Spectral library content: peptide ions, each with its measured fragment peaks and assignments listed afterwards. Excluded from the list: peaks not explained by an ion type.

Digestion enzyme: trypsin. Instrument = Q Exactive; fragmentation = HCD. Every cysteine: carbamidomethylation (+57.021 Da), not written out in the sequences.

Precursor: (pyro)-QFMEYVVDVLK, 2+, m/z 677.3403
	102.05|10% Imm-E
	104.05|100% Imm-M
	120.08|8% Imm-F
	129.10|11% y1-H2O
	130.09|4% y1-NH3
	136.08|8% Imm-Y
	147.11|21% y1
	231.11|8% a2
	233.09|9% int(ME-CO)
	259.11|4% b2
	260.20|18% y2
	261.09|68% int(ME)
	263.14|4% int(YV)
	359.26|13% y3
	362.15|3% a3
	390.15|57% b3
	413.24|9% int(VVDV)
	424.15|8% int(MEY)
	427.25|7% int(VDVL)
	474.29|39% y4
	477.23|9% int(YVVD)
	519.19|45% b4
	573.36|54% y5
	672.43|62% y6
	682.25|15% b5
	835.49|87% y7
	964.53|30% y8
Match probability: 99%